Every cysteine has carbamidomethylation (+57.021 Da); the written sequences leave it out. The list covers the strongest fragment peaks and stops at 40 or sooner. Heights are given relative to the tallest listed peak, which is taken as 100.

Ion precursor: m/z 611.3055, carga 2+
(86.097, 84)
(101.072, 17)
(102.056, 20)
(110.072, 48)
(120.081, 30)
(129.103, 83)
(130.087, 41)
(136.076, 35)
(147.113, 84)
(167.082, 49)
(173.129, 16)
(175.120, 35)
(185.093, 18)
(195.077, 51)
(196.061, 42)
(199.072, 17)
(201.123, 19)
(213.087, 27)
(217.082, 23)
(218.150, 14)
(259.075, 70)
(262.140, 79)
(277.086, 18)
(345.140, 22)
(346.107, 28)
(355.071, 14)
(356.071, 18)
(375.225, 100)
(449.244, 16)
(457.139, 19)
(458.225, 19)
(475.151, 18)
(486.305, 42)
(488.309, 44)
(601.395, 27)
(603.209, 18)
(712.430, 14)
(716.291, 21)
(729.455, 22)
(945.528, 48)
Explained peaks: y3+ 375.225, y1+ 147.113, L/I immonium 86.097, y1-H2O+ 129.103, y2+ 262.140, b2-H2O+ 259.075, y8+ 945.528, y4+ 488.309, y1-NH3+ 130.087, b3-H2O+ 346.107, b2-CH4SO+ 213.087, y5+ 601.395, internal SE 217.082, internal SEQ 345.140, y6+ 729.455, b6-H2O+ 716.291, a1+ 102.056, internal SEQL 458.225, b5-H2O+ 603.209, b4-H2O+ 475.151, b2+ 277.086, internal SE-H2O 199.072, Q immonium 101.072, y6-NH3+ 712.430
Candidate: EM[Oxidation]SEQLILDK - high, 99%
Chemical formula: C51H88N12O20S
Theoretical neutral mass: 1220.5959 Da
Error: +0.5 ppm
Backbone bonds with an ion: 7 of 9
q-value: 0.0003
Taxon: Ectocarpus siliculosus
Residues whose order the peaks leave open: E1-M2, S3-E4

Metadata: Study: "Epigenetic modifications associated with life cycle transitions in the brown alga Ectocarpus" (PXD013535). Taxonomy: Ectocarpus siliculosus. The protease used was trypsin. Measured on Q Exactive HF-X (HCD).